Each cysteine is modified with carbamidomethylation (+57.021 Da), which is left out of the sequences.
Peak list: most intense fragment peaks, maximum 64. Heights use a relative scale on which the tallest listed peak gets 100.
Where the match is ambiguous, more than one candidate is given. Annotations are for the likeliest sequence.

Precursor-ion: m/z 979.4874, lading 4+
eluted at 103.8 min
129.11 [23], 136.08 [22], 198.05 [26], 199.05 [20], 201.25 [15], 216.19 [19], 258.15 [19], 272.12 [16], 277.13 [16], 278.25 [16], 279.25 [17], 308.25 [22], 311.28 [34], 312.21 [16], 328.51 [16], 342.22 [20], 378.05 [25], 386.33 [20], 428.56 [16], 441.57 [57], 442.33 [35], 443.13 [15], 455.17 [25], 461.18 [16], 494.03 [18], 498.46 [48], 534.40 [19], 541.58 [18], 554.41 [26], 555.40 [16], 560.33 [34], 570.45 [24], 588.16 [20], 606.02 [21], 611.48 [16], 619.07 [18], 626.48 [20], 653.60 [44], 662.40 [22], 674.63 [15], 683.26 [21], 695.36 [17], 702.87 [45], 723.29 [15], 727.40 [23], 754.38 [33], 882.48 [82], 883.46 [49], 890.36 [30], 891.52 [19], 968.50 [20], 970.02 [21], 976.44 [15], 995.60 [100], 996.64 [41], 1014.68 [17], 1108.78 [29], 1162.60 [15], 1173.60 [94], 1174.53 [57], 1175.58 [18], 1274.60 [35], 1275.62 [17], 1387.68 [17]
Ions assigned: no ion series assigned
Top candidate: unassigned

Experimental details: Derived from Mycolicibacterium smegmatis. The sample: material: whole cells; medium: Middlebrook 7H9; time: mid-exponential phase (OD600 0.8); genotype: wild type. Cleavage enzyme: trypsin. Mass spectrometer used: Orbitrap Fusion. Fragment tolerance: 0.5 m/z.